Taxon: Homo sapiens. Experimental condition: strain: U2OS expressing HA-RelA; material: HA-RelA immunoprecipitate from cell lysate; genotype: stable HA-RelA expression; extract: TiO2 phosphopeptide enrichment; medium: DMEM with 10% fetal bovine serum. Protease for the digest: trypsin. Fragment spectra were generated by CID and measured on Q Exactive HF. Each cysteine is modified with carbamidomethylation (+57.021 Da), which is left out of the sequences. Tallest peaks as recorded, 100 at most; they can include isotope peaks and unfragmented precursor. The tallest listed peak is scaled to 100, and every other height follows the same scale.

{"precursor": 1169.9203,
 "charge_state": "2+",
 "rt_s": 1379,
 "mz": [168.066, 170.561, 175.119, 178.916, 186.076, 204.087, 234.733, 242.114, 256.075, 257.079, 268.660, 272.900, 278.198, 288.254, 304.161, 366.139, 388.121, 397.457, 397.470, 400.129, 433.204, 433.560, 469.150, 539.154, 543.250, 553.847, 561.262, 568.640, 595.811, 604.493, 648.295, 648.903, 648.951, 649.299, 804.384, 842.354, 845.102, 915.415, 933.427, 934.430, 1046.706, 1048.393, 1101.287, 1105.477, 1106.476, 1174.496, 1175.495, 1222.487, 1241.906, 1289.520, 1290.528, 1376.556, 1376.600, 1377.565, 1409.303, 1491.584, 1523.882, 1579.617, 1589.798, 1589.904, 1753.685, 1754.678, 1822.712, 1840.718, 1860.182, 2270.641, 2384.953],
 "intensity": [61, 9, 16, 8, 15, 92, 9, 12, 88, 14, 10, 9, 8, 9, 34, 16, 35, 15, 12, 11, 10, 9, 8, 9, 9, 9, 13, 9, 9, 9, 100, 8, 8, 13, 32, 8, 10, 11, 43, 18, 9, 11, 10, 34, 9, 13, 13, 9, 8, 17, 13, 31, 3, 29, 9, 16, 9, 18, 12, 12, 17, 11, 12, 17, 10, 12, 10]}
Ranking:
* SGPCSSSSDSDS(+79.97)GDEGVSQEER (confidence 98%)
Mods: phosphorylation on S12
Elemental formula: C83H132N27O48PS
Bond coverage: 9 of 21
Taxon: Homo sapiens
Order taken from the database: S1-P3, C4-S12, G13-D14, G16-V17
What each peak is:
m/z 175.12: y1
m/z 304.16: y2
m/z 433.20: y3
m/z 561.26: y4
m/z 648.30: y5
m/z 804.38: y7
m/z 933.43: y8
m/z 1105.48: y10
m/z 242.11: b3
m/z 543.25: y4-H2O
m/z 915.42: y8-H2O
m/z 1174.50: y11-H3PO4
m/z 1289.52: y12-H3PO4
m/z 1376.56: y13-H3PO4
m/z 1491.58: y14-H3PO4
m/z 649.30: y5 isotope
m/z 934.43: y8 isotope
m/z 1106.48: y10 isotope
m/z 1175.50: y11-H3PO4 isotope
m/z 1290.53: y12-H3PO4 isotope
m/z 1377.57: y13-H3PO4 isotope